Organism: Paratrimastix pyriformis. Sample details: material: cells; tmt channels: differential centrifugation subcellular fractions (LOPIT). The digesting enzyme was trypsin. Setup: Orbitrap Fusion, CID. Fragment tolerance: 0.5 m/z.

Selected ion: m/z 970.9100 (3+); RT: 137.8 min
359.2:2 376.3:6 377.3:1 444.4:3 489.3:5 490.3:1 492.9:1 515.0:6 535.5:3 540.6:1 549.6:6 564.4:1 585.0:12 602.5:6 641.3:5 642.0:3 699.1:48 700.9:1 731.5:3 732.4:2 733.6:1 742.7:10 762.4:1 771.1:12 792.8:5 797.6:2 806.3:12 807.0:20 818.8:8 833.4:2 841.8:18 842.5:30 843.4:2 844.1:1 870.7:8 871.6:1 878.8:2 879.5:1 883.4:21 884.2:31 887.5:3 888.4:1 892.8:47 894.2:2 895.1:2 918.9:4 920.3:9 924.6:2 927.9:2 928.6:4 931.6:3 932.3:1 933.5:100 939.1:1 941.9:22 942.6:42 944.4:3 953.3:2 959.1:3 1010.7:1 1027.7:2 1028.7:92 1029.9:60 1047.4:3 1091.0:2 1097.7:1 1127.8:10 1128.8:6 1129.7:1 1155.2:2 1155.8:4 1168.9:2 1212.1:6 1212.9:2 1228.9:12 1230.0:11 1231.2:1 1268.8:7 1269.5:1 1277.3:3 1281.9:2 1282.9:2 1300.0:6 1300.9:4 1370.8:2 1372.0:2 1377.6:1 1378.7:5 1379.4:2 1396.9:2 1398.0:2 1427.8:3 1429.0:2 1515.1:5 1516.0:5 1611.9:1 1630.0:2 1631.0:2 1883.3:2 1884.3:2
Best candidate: (tmt)-EGK(tmt)NPLALDSGAATVPLSELLK(tmt) (99%)
Calculated monoisotopic mass: 2909.7046 Da
Precursor mass error: +1.2 ppm
Share of listed intensity explained: 69%
Backbone bonds with an ion: 17 of 21
Protein match: Pyruvate:ferredoxin oxidoreductase (PAPYR_13313, A0ABQ8U3Y7)
Residues: 82-103
Observed mass: 2909.708 Da
Order not fixed by the main ion series: E1-N4, P5-L6
Annotation: 933.5 is b_15-18^2 or b_15-17^2 | 1028.7 is y_7 | 1029.9 is y_7+i | 699.1 is b_9^2 | 892.8 is b_14^2 | 842.5 is b_13^2 | 941.9 is b_15^2 | 806.3 is b_12^2 or y_14-18^2 | 1228.9 is y_9 | 585.0 is b_7^2 | 771.1 is b_11^2 | 1230.0 is y_9+i | 1127.8 is y_8 | 742.7 is b_10^2 | 870.7 is b_4-17 | 602.5 is y_3 | 515.0 is y_7^2 | 1300.0 is y_10 | 549.6 is b_6^2 | 376.3 is y_1 | 1128.8 is y_8+i | 489.3 is y_2 | 1516.0 is y_13+i | 1515.1 is y_13 | 1300.9 is y_10+i | 1427.8 is y_12 | 1047.4 is b_17^2 | 887.5 is b_4 | 931.6 is y_6 | 731.5 is y_4 | 444.4 is b_4^2 | 1398.0 is b_9+i | 1168.9 is b_7 | 1396.9 is b_9 | 1091.0 is b_18^2 | 1631.0 is y_14+i | 1630.0 is y_14 | 1155.2 is b_19^2 | 1429.0 is y_12+i | 732.4 is y_4+i | 871.6 is b_4-17+i | 888.4 is b_4+i | 490.3 is y_2+i | 377.3 is y_1+i